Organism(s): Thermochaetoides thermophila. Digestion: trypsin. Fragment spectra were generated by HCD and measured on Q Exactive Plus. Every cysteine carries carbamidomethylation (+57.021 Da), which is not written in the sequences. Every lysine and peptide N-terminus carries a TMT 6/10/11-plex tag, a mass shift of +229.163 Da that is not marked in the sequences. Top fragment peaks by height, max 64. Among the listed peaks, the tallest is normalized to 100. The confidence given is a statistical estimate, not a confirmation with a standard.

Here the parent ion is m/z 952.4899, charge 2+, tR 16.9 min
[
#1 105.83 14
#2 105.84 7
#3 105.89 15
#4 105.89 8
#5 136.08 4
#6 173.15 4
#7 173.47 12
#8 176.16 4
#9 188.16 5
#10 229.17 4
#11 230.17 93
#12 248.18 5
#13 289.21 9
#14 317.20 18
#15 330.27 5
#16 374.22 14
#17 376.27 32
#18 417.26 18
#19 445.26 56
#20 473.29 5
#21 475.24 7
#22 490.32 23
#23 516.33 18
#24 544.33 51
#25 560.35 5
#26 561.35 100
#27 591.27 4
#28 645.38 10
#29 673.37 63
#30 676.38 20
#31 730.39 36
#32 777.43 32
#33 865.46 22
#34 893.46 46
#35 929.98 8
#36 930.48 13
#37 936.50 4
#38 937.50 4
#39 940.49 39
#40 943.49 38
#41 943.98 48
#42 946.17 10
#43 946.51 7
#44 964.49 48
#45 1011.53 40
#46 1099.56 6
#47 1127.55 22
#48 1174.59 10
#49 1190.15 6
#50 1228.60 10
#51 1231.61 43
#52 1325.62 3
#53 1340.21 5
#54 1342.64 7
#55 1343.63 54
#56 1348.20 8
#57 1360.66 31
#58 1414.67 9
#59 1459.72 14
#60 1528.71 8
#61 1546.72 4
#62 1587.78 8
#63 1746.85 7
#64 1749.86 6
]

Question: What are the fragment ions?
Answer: immonium Y = 136.08; cleaved tag = 230.17; a(1) = 289.21; b(1) = 317.20; b(2) = 374.22; y(1) = 376.27; a(3) = 417.26; b(3) = 445.26; y(2)-NH3 = 473.29; y(2) = 490.32; a(4) = 516.33; b(4) = 544.33; y(3) = 561.35; a(5) = 645.38; b(5) = 673.37; y(4) = 676.38; b(6) = 730.39; y(5) = 777.43; a(7) = 865.46; b(7) = 893.46; a(8) = 936.50; y(6) = 940.49; prec-H2O^2 = 943.49; prec-NH3^2 = 943.98; b(8) = 964.49; y(7) = 1011.53; a(9) = 1099.56; b(9) = 1127.55; y(8) = 1174.59; b(10) = 1228.60; y(9) = 1231.61; b(11)-H2O = 1325.62; y(10)-H2O = 1342.64; b(11) = 1343.63; y(10) = 1360.66; b(12) = 1414.67; y(11) = 1459.72; b(13) = 1528.71; y(13) = 1587.78

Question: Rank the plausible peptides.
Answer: {"SGAVEGYAYTDANK": "secure"}

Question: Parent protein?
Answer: Cytochrome c (CTHT_0002850, G0RZG2, Chaetomium thermophilum), residues 45 to 58.

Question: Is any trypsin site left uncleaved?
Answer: There are none.

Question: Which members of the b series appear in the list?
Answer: b1, b2, b3, b4, b5, b6, b7, b8, b9, b10, b11, b12 and b13.

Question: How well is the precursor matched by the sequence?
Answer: The theoretical value, m/z 952.4937, yields a relative error of -4.0 ppm.